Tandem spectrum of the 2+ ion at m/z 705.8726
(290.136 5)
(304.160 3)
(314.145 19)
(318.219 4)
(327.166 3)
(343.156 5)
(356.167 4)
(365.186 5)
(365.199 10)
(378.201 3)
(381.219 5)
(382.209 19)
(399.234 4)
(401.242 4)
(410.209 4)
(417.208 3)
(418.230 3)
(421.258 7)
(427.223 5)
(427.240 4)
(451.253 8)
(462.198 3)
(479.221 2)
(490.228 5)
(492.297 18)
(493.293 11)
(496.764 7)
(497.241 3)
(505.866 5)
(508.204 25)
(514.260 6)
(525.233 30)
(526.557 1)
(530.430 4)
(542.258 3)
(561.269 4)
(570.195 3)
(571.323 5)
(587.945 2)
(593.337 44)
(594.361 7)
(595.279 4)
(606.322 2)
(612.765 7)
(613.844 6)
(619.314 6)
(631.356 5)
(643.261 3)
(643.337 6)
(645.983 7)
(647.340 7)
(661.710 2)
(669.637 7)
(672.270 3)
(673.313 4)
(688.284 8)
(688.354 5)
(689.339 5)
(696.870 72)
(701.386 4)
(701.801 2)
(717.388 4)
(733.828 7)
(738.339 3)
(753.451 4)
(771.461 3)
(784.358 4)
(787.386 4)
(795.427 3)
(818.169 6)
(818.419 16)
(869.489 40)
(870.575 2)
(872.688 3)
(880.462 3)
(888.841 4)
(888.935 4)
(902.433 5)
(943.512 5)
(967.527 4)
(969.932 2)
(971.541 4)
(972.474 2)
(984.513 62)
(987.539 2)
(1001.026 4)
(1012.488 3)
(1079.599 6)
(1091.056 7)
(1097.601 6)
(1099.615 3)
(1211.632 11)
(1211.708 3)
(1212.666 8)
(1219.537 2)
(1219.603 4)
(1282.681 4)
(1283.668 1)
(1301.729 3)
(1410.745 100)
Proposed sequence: QANIDYLTAFVR
Chance of being right: 99%
PTMs: none
Precursor mass error: +0.2 ppm
Bonds covered: 8 of 11
Stretches of unproven order: Y6-L7, F10-R12
Peak assignments:
| m/z | ion |
|---|---|
| 421.258 | y(3) |
| 492.297 | y(4) |
| 593.337 | y(5) |
| 869.489 | y(7) |
| 984.513 | y(8) |
| 1097.601 | y(9) |
| 1211.632 | y(10) |
| 606.322 | y(10) 2+ |
| 1282.681 | y(11) |
| 314.145 | b(3) |
| 427.223 | b(4) |
| 542.258 | b(5) |
| 818.419 | b(7) |
| 1079.599 | y(9)-H2O |
| 410.209 | b(4)-NH3 |
| 525.233 | b(5)-NH3 |
| 688.284 | b(6)-NH3 |
| 902.433 | b(8)-NH3 |
| 972.474 | b(9)-H2O |
| 1219.603 | b(11)-NH3 |
| 399.234 | a(4) |
| 514.260 | a(5) |
| 696.870 | precursor-H2O 2+ |
| 1410.745 | precursor |
| 378.201 | internal YLT |

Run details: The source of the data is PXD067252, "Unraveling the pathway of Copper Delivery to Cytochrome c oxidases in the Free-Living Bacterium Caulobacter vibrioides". Sample species: Caulobacter vibrioides NA1000. The study examines how Caulobacter vibrioides delivers copper to its aa3-type and cbb3-type cytochrome c oxidases, including the roles of the FixI ATPase, the PccA chaperone, CtaG and the outer membrane receptor TccA. Label-free proteomics compared whole-cell proteomes of wild type and Cu-trafficking or oxidase mutants, and of cells grown aerobically or microaerobically in PYE medium. Conditions of this sample: strain: NA1000; material: whole cells. Proteolysis was carried out with trypsin. Which instrument? timsTOF Pro.